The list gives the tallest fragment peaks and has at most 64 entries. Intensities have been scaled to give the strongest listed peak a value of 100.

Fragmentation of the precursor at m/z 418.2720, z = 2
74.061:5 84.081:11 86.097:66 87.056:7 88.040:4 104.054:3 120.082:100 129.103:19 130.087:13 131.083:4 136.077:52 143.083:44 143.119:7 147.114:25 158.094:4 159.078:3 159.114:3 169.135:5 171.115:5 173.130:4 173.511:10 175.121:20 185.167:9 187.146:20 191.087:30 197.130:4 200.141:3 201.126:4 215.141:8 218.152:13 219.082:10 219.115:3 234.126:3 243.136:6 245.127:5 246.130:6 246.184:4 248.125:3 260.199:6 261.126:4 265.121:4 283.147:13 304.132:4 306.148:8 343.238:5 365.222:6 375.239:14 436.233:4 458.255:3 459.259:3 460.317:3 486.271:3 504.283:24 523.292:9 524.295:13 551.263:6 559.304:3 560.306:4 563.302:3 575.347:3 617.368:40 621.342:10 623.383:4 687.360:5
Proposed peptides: unassigned
Observed mass: 834.529 Da

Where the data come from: Taxon: Saccharomyces cerevisiae. Conditions of this sample: method: nano C18 LC, Orbitrap Fusion DDA, label-free. The proteins underwent trypsin digestion. The peptide ions were fragmented by HCD.